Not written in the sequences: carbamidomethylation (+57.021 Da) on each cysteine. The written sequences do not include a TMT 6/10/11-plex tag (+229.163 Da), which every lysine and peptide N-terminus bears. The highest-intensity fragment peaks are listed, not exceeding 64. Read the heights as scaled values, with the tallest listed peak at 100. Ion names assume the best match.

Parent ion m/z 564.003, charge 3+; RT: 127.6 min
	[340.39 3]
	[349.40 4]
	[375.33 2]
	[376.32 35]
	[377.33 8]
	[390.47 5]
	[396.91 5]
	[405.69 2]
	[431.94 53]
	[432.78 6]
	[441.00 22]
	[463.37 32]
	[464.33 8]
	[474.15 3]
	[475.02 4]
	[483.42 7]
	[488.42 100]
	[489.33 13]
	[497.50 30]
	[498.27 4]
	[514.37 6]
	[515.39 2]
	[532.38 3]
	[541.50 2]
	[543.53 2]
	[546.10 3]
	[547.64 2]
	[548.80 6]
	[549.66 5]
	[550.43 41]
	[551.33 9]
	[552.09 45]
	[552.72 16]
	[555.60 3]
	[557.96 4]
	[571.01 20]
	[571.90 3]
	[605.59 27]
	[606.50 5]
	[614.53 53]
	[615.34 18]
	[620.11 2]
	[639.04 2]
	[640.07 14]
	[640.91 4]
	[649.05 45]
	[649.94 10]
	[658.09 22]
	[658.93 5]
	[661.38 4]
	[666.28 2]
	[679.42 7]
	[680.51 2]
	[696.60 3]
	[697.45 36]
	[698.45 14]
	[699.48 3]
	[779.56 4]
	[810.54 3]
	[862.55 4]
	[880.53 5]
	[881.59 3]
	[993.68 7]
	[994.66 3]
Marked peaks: y1 376.32; y1+i 377.33; b5(2+) 390.47; b6-H2O(2+) 431.94; b6(2+) 441.00; y2 463.37; y2+i 464.33; b7-H2O(2+) 488.42; b7(2+) 497.50; y3-H2O 532.38; y3 550.43; y3+i 551.33; b8(2+) 571.01; b9(2+) 614.53; b10-H2O(2+) 649.05; b10(2+) 658.09; b4 666.28; y4-H2O 679.42; y4-H2O+i 680.51; y4 697.45; y4+i 698.45; b5 779.56; y5 810.54; b6 880.53; b6+i 881.59; b7 993.68; b7+i 994.66
Possible peptides: {"HLDALTLFSSK": "confident, 99%"}
Elemental formula: C72[13C]8H130N16[15N]2O21; Monoisotopic mass: 1688.9867 Da; Share of listed intensity explained: 69%; Organism: Homo sapiens; Order not shown by the fragments: H1-A4

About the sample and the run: Sample from Homo sapiens. Proteolysis: trypsin. Run on Orbitrap Fusion, fragmented with CID. Fragment tolerance: 0.5 m/z.